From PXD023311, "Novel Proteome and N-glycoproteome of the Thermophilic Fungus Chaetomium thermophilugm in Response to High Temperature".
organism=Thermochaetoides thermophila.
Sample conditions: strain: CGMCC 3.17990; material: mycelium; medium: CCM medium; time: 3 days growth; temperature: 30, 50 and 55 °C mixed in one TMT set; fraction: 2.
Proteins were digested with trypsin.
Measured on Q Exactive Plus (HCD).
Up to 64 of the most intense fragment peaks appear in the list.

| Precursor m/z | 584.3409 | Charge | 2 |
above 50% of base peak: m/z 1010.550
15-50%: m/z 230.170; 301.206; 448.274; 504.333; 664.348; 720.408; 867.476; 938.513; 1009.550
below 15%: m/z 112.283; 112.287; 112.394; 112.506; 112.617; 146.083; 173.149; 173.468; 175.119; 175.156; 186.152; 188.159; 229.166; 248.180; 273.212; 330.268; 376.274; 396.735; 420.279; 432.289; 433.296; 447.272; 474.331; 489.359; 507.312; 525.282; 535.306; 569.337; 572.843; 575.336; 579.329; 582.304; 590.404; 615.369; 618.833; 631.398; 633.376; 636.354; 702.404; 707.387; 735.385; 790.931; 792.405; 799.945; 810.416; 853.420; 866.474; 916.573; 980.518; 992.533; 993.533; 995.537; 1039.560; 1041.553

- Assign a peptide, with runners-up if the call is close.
  [TMT6plex]-AFSEAGK[TMT6plex]
Match confidence: 99%
Close rivals: none in contention

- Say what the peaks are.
  376.274: y1
433.296: y2
504.333: y3
633.376: y4
720.408: y5
867.476: y6
301.206: b1
448.274: b2
535.306: b3
664.348: b4
735.385: b5
792.405: b6
615.369: y4-H2O
273.212: a1
420.279: a2
507.312: a3
636.354: a4
707.387: a5
575.336: p-H2O++
230.170: cleaved tag

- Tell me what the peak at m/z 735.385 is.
  Peak at m/z 735.385, assigned b5: the first 5 residues (AFSEA), charge 1+.

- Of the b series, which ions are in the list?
  b1, b2, b3, b4, b5 and b6.

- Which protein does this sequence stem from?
  Methyltransferase-like protein (CTHT_0072220, G0SFV0, Chaetomium thermophilum), residues 236 to 242.

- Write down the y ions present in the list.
  y1, y2, y3, y4, y5 and y6.